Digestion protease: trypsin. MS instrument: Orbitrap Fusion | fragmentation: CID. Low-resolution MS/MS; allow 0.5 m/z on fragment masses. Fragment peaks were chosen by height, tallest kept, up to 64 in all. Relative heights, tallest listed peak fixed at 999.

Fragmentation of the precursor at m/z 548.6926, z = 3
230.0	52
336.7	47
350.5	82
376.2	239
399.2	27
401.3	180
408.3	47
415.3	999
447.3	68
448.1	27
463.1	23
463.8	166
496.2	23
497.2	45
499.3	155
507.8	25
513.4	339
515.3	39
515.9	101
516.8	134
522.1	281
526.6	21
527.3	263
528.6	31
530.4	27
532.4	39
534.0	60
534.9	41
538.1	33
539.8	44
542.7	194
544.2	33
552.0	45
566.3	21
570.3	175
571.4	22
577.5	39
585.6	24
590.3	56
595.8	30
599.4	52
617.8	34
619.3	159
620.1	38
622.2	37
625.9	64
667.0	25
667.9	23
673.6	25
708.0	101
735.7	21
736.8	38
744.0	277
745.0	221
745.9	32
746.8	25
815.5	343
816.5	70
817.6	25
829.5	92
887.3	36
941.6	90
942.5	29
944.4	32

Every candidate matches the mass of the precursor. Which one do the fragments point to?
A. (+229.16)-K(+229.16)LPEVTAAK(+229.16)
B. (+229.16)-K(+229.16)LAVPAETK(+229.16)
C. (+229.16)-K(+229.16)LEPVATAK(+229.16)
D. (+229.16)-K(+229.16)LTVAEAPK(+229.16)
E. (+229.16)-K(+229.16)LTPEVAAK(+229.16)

Answer C: (+229.16)-K(+229.16)LEPVATAK(+229.16).

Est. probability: 0.99
Peak labels:
376.2 → y1 +K(+229.16)
447.3 → y2 +A
619.3 → y4 +AT
815.5 → y6 +PV
408.3 → y6++
944.4 → y7 +E
829.5 → b3 +(+229.16)-K(+229.16)LE
415.3 → b3++
513.4 → b5++ +PV
599.4 → b7++ +AT
463.8 → b4++ or y7-H2O++
542.7 → parent-H2O+++
620.1 → y4 M+1
816.5 → y6 M+1